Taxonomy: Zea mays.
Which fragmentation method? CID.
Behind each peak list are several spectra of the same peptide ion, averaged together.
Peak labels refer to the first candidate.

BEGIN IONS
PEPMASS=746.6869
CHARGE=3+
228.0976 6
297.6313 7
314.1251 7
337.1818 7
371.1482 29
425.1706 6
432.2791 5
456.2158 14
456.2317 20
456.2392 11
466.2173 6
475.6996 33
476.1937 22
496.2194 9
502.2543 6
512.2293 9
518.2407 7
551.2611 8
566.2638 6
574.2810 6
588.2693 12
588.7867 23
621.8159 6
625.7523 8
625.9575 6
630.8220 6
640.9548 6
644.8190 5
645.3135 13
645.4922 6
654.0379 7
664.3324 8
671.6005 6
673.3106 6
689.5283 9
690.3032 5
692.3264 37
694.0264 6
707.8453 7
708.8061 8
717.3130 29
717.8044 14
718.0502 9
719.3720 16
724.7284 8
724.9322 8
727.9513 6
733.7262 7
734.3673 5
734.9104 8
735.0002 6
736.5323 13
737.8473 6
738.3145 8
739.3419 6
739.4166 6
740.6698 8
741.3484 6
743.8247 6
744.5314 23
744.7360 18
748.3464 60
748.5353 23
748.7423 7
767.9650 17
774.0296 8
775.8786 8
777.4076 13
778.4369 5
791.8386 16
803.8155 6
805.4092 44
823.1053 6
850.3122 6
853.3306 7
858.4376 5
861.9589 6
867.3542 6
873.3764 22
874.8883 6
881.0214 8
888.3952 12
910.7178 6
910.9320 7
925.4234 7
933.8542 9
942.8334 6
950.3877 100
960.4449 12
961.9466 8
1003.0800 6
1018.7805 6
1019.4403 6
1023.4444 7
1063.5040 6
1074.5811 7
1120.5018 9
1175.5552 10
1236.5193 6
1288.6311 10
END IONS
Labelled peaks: 314.1251 int PTD, 371.1482 int PTDG, 425.1706 b4, 475.6996 y7^2, 476.1937 y7^2 iso1, 496.2194 b5, 502.2543 b10^2, 588.2693 b12^2, 644.8190 b13^2, 664.3324 a7, 692.3264 b7, 708.8061 y12-NH3^2, 717.3130 y12^2, 717.8044 y12^2 iso1, 738.3145 y5, 740.6698 precursor-H2O^3, 777.4076 a8, 805.4092 b8, 853.3306 y6, 950.3877 y7, 1023.4444 b19-H2O^2, 1120.5018 y9, 1175.5552 b12, 1288.6311 b13
Putative IDs:
1. SAHEAPVLPTDGLPDDFDWR (0.99)
Mods: none | Formula: C100H144N26O33 | Explained intensity: 38% | Source protein: Cysteine proteinase 1 (CCP1, Q10716) | Species: Zea mays | Order taken from the database: S1-E4, P6-V7, P9-T10, D16-R20